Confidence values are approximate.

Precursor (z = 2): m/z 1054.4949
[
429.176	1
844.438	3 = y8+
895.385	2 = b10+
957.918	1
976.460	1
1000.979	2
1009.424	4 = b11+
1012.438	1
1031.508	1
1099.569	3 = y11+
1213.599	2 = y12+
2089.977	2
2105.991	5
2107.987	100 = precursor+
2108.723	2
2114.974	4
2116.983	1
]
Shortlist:
1) TGMTGGGGLYNPSAPATEEAVK, about even

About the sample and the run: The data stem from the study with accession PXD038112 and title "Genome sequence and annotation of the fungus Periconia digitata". The sample was prepared from Periconia digitata. Sample conditions: strain: Y3 (CNCM I-4278); material: mycelium. The digest was prepared with trypsin. The experiment used timsTOF Pro as its mass spectrometer.